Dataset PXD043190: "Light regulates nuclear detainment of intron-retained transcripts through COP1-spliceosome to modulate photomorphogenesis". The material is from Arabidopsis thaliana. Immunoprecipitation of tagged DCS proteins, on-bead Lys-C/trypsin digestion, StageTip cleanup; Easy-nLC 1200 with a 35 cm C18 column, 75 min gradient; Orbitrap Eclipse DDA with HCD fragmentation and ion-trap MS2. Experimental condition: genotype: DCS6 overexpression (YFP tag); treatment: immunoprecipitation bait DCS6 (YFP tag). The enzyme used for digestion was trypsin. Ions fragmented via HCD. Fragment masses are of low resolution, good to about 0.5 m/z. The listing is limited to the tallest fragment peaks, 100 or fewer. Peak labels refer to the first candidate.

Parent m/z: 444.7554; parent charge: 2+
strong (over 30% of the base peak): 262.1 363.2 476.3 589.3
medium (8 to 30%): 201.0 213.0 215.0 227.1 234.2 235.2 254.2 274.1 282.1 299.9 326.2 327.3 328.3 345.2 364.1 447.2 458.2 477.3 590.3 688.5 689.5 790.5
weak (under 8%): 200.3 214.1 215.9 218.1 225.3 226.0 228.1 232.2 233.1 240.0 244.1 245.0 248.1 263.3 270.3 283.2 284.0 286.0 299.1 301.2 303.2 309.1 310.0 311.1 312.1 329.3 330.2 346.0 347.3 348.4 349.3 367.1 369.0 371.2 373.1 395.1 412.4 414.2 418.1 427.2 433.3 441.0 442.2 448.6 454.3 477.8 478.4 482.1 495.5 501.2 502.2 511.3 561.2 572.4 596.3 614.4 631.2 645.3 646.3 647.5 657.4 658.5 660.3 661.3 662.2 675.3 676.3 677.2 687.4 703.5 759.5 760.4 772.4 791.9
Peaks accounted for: y_2 = 262.1, y_3 = 363.2, y_4 = 476.3, y_5 = 589.3, y_6 = 688.5, y_7 = 759.5, b_2 = 201.0, y_4-18 = 458.2, b_3-18 = 282.1, y_3-18 or y_6^2 = 345.2, y_3+i = 364.1, y_4+i = 477.3, y_5+i = 590.3, y_7+i = 760.4
Peptide: EAVIITDK 0.80 or LSVLEAEK 0.20
Precursor neutral mass: 887.496 Da